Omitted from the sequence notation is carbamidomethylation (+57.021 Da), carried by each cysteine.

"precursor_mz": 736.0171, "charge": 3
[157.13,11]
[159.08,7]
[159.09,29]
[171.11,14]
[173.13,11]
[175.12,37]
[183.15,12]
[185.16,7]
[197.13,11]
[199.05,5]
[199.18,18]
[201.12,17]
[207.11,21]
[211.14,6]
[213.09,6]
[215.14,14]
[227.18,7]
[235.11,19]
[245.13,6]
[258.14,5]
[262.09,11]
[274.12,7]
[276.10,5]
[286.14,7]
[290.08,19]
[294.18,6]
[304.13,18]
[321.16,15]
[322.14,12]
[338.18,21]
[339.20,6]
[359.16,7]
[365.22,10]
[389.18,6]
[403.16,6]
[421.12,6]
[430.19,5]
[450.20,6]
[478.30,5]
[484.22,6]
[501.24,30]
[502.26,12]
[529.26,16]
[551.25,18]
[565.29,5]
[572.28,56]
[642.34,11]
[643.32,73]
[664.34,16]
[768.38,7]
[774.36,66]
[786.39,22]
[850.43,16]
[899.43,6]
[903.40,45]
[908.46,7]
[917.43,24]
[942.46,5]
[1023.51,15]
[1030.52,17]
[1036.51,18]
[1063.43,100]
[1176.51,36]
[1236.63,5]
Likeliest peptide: DKDAVIGSMLICEMAAYYR (99%)
Chemical formula: C95H152N24O30S3 | Bonds covered: 15 of 18 | Measured neutral mass: 2205.029 Da | Order not fixed by the main ion series: D1-D3, G7-S8
Peak identities: [(171.11, "internal-AV"), (175.12, "y1"), (199.18, "internal-LI-CO"), (207.11, "internal-AY-CO"), (227.18, "internal-LI"), (235.11, "internal-AY"), (245.13, "internal-ML"), (258.14, "internal-IGS"), (262.09, "internal-CE-CO"), (274.12, "internal-IC"), (276.10, "internal-GSM"), (286.14, "internal-DAV"), (290.08, "internal-CE"), (321.16, "y2-NH3"), (338.18, "y2"), (359.16, "b3"), (389.18, "internal-IGSM"), (403.16, "internal-ICE"), (421.12, "internal-CEM"), (430.19, "b4"), (484.22, "y3-NH3"), (501.24, "y3"), (529.26, "b5"), (572.28, "y4"), (642.34, "b6"), (643.32, "y5"), (768.38, "b8-H2O"), (774.36, "y6"), (786.39, "b8"), (899.43, "b9-H2O"), (903.40, "y7"), (917.43, "b9"), (1030.52, "b10"), (1063.43, "y8"), (1176.51, "y9")]

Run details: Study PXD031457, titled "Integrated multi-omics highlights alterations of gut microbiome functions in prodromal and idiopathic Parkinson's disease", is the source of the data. The sample: organism: human gut metagenome; material: feces. The protease here was trypsin. MS instrument: Q Exactive HF.